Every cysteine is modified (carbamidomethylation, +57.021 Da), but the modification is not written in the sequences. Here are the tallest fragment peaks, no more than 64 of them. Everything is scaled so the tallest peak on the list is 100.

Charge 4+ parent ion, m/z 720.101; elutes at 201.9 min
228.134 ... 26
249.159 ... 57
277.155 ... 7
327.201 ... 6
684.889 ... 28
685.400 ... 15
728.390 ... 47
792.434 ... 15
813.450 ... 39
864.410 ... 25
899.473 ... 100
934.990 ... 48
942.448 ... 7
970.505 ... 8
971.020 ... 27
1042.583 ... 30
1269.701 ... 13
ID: YISDDAGSEAAGDWAVQVHLAAEAFKR
Confidence: high, 90%
Molecular formula: C127H189N35O42; Calculated mass: 2876.3729 Da; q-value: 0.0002; Neutral mass: 2876.375 Da; Stretches of unproven order: Y1-I2, S3-E9, G12-D13, W14-A15, Q17-V18, H19-L20, A21-R27
Identified fragments: 228.134 (int(VQ)), 249.159 (a2), 277.155 (b2), 327.201 (int(VQV)), 684.889 (y12^2), 792.434 (y7), 813.450 (y14^2), 899.473 (y16^2), 934.990 (y17^2), 970.505 (y18^2), 1042.583 (y9), 1269.701 (y11)

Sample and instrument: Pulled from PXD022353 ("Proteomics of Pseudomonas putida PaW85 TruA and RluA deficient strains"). Species sampled: Pseudomonas putida KT2440. Digestion was done with trypsin. Which instrument? LTQ Orbitrap XL.